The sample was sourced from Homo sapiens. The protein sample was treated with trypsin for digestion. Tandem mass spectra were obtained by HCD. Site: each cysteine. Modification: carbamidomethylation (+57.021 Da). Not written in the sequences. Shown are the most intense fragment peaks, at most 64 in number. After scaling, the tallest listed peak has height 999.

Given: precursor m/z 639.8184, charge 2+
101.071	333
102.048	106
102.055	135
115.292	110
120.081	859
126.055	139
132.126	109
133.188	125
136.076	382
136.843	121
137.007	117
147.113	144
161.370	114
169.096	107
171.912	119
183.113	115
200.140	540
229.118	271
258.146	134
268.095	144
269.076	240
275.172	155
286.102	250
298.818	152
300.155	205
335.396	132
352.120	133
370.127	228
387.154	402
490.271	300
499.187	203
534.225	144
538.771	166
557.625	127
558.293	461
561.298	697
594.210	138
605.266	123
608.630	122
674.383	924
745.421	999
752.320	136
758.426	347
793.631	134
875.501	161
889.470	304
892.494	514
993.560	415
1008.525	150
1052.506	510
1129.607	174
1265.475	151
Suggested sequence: (+42.01)-QDTFALASQQK (99%)
Chemical formula: C55H87N15O20; Precursor error: -2.3 ppm; Cleavages seen: 8 of 10; Species: Homo sapiens; Neutral mass: 1277.622 Da; Stretches of unproven order: Q1-D2, S8-Q9
Annotated peaks: 101.071 imm(Q), 120.081 imm(F), 147.113 y1+, 258.146 y2-NH3+, 268.095 b2-H2O+, 269.076 b2-NH3+, 275.172 y2+, 286.102 b2+, 370.127 b3-NH3+, 387.154 b3+, 490.271 y4+, 534.225 b4+, 561.298 y5+, 605.266 b5+, 674.383 y6+, 745.421 y7+, 892.494 y8+